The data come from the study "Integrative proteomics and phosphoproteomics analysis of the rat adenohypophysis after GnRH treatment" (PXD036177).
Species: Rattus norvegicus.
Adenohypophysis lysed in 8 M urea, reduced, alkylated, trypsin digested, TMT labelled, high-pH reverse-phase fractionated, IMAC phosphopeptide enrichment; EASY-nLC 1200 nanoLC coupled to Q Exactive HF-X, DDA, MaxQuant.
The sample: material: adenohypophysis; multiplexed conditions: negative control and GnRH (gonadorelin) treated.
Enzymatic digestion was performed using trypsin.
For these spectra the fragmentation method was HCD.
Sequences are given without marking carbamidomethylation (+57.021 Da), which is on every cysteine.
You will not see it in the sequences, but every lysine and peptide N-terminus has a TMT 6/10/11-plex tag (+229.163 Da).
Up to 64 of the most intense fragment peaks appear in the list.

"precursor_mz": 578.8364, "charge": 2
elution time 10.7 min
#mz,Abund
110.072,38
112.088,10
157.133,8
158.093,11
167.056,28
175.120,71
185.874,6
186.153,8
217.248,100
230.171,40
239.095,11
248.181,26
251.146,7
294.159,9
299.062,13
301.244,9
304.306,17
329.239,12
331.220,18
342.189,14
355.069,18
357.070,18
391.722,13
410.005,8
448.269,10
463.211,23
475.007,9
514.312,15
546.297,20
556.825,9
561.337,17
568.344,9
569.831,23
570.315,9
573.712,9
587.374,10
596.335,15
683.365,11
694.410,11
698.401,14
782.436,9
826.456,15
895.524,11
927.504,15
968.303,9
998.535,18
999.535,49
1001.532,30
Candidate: TQHSVLSR (confidence 0.99)
Calculated mass: 1155.6563 Da | Mass error: +1.7 ppm | Intensity explained: 39% | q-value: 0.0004 | Protein: Syntaxin-2 (Stx2, P50279) | Residues: 119-126 | Organism: Rattus norvegicus | Observed mass: 1155.658 Da
Annotation:
m/z 175.120: y1
m/z 561.337: y5
m/z 698.401: y6
m/z 826.456: y7
m/z 331.220: b1
m/z 596.335: b3
m/z 683.365: b4
m/z 342.189: b4^2
m/z 782.436: b5
m/z 391.722: b5^2
m/z 895.524: b6
m/z 448.269: b6^2
m/z 158.093: y1-NH3
m/z 568.344: a3
m/z 569.831: precursor-H2O^2
m/z 110.072: imm H
m/z 112.088: imm R-NH3
m/z 230.171: whole tag